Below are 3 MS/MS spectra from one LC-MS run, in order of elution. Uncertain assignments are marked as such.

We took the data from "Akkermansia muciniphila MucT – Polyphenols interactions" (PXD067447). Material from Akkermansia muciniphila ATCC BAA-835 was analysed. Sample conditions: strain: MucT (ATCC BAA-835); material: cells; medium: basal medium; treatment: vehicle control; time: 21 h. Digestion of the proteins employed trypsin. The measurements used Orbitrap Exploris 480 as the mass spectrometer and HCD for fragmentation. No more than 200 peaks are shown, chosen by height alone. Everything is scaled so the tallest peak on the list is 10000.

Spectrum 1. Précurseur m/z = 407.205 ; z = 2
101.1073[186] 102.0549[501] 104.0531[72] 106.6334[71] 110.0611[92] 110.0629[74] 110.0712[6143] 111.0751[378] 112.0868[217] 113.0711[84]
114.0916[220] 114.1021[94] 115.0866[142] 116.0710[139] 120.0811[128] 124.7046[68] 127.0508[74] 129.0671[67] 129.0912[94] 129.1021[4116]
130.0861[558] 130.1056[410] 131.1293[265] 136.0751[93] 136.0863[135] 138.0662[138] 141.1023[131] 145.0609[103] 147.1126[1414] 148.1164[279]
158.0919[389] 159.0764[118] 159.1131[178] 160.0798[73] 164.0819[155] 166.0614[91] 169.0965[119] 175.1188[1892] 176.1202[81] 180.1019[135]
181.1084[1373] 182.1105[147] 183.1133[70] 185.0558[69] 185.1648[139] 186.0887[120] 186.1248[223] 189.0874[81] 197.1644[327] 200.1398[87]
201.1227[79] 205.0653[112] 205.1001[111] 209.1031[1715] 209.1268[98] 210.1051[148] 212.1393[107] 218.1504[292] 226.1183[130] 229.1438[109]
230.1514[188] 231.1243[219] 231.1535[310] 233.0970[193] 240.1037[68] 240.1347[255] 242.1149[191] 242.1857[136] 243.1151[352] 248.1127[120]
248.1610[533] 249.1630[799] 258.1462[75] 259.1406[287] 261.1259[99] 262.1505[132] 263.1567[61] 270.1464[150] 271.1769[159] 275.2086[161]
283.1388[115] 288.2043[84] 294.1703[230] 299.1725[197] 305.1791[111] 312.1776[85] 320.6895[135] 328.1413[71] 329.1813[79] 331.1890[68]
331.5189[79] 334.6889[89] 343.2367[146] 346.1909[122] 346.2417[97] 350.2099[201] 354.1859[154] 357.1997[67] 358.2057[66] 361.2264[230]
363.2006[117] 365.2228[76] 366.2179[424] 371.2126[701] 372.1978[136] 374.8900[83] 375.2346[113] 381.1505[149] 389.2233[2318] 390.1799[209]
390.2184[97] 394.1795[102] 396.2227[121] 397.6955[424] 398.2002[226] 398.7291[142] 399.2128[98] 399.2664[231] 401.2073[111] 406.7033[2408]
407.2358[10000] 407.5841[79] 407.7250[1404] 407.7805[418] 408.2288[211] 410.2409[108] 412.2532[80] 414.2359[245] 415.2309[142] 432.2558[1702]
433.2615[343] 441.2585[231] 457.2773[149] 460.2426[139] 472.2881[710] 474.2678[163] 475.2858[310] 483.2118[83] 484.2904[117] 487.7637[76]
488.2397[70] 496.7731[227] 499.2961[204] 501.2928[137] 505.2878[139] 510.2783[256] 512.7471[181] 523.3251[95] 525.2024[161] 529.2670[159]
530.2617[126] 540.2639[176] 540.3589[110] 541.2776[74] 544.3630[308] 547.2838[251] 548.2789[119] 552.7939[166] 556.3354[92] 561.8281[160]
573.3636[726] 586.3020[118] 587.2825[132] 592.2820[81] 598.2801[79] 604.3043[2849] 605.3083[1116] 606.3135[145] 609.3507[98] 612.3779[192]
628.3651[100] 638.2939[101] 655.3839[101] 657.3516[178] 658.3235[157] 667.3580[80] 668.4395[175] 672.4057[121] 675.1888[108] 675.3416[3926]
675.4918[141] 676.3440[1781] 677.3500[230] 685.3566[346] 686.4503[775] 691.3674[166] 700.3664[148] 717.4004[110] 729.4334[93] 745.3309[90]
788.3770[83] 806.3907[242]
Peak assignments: 175.12: y1 +R, 288.20: y2 +L, 375.23: y3 +S, 432.26: y4 +G, 547.28: y5 +D, 604.30: y6 +G, 675.34: y7 +A, 209.10: b2 +HA, 381.15: b4 +GD, 525.20: b6 +GS, 638.29: b7 +L, 158.09: y1-NH3, 271.18: y2-NH3, 415.23: y4-NH3, 529.27: y5-H2O, 530.26: y5-NH3, 587.28: y6-NH3, 248.11: b3-H2O, 181.11: a2, 397.70: parent-H2O++, 406.70: parent++, 127.05: int GS-H2O, 129.07: int AG, 145.06: int GS, 183.11: int SL-H2O, 201.12: int SL, 240.13: int GSL-H2O, 258.15: int GSL, 110.07: Imm-H, 112.09: Imm-R-NH3, 111.08: Imm-H isotope, 176.12: y1 isotope, 182.11: a2 isotope, 210.11: b2 isotope, 398.20: parent-H2O++ isotope, 433.26: y4 isotope, 605.31: y6 isotope, 606.31: y6 2nd isotope, 676.34: y7 isotope, 677.35: y7 2nd isotope
Candidate: HAGDGSLR via the M+1 peak (0.99)
Modifications: none
Share of listed intensity explained: 40%
Measured neutral mass: 812.395 Da (M+1 peak)
Order not fixed by the main ion series: none

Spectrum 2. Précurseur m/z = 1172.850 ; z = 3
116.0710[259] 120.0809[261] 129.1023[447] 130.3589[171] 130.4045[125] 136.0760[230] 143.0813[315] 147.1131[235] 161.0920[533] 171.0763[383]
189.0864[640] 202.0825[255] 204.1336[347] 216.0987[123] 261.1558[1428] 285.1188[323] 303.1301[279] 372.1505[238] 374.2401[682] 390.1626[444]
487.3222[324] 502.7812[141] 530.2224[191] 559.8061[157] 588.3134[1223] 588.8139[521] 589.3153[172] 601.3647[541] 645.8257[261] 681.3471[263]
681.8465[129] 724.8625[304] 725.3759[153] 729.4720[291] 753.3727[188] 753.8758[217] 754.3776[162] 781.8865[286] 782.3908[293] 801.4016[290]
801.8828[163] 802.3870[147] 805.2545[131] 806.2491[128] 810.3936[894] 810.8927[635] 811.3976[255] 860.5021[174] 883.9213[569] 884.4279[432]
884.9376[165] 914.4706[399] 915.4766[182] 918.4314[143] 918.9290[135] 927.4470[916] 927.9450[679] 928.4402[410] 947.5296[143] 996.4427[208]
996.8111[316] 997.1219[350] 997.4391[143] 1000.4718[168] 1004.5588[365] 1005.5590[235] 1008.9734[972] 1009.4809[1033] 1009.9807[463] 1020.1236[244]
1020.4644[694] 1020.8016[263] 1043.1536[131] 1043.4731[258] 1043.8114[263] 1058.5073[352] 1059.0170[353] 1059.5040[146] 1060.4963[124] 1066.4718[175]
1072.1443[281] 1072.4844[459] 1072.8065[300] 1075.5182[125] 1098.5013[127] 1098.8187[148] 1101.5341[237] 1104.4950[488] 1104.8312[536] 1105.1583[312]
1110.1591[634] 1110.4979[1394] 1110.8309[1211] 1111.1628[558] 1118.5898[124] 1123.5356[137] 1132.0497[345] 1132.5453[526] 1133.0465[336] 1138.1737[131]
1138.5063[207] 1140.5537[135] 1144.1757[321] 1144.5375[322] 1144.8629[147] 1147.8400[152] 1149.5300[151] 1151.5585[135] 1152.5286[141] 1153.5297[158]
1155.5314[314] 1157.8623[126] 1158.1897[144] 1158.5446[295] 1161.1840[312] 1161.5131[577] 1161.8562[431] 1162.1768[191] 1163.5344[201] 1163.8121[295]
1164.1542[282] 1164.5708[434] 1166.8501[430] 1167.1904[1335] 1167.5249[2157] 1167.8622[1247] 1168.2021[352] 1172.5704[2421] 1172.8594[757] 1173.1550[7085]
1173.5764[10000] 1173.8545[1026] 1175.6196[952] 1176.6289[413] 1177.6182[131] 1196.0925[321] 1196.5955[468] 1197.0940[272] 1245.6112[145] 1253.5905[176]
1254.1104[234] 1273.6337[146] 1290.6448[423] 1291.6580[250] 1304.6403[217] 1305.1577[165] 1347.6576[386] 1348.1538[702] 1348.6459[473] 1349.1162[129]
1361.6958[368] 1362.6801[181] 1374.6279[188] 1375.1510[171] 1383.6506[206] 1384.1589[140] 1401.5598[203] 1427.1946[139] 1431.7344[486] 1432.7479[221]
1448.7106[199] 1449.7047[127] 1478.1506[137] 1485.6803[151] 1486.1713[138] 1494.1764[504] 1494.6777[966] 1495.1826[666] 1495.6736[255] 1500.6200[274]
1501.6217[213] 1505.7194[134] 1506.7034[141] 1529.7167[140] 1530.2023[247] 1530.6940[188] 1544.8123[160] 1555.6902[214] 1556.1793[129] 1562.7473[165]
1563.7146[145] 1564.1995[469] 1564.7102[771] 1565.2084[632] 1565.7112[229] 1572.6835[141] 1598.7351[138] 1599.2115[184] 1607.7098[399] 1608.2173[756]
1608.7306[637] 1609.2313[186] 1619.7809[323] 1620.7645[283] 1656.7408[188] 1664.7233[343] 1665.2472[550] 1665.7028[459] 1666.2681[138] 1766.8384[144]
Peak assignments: none
Candidate: unidentified
Measured neutral mass: 3515.528 Da

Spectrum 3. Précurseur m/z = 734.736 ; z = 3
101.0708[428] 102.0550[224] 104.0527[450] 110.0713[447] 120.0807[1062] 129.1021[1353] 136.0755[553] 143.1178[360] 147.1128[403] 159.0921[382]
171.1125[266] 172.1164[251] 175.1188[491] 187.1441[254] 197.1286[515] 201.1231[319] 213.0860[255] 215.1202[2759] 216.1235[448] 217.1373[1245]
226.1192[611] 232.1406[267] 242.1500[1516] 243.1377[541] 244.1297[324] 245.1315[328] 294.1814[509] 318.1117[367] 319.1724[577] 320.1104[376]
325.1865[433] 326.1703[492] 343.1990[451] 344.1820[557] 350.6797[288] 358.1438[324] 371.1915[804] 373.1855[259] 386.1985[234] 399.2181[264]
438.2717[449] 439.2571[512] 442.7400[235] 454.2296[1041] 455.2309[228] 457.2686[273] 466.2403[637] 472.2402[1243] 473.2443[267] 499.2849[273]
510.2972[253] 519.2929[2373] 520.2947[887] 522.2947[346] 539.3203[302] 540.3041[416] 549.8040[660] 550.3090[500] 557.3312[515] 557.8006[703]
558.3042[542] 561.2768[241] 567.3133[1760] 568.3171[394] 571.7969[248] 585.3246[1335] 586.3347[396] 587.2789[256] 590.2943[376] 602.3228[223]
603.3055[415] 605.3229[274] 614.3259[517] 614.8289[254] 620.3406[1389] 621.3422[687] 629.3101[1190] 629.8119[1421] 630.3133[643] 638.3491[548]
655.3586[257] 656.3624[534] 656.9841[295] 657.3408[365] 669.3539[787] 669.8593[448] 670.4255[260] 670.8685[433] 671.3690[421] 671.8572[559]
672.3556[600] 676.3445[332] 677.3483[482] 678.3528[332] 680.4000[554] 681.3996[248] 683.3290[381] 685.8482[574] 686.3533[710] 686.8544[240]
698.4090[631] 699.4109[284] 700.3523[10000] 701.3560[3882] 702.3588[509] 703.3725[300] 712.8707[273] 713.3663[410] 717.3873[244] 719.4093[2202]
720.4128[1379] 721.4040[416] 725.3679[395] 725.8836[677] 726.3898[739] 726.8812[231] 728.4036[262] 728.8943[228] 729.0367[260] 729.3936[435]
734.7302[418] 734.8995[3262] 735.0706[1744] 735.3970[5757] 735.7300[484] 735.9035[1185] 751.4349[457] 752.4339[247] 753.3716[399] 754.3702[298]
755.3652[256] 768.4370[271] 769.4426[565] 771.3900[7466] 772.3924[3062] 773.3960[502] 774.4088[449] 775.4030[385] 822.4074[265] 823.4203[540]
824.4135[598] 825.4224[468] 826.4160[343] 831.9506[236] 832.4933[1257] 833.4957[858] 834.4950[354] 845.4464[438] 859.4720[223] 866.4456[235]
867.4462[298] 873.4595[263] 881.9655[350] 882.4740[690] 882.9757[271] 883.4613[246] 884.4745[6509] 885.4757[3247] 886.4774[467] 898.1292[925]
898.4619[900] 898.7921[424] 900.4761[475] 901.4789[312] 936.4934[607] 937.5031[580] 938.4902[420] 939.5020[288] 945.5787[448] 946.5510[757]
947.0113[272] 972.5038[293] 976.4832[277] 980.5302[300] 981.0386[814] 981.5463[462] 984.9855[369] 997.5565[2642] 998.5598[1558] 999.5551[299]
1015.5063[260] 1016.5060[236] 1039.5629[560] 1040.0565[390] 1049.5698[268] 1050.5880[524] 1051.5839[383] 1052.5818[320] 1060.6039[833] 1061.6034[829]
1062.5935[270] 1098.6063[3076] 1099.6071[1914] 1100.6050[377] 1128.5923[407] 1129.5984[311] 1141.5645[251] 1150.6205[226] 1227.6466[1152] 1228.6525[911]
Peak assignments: 147.11: y1 +K, 294.18: y2 +F, 519.29: y4 +PQ, 620.34: y5 +T, 719.41: y6 +V, 832.49: y7 +I, 945.58: y8 +L, 1060.60: y9 +D, 358.14: b3 +(+26)-CID, 571.80: b10++, 629.31: b11++ +D, 685.85: b12++ +L, 129.10: y1-H2O, 522.29: y9-NH3++, 882.47: b16-NH3++, 215.12: a2, 734.73: parent+++, 101.07: Imm-Q, 102.06: Imm-E, 120.08: Imm-F, 216.12: a2 isotope, 520.29: y4 isotope, 621.34: y5 isotope, 629.81: b11++ isotope, 630.31: b11++ 2nd isotope, 686.35: b12++ isotope, 686.85: b12++ 2nd isotope, 720.41: y6 isotope, 833.50: y7 isotope, 834.50: y7 2nd isotope, 882.98: b16-NH3++ isotope, 1061.60: y9 isotope
Candidate: (+26)-CIDKTKEQGIDLIVTPQFK (0.70)
Measured neutral mass: 2201.186 Da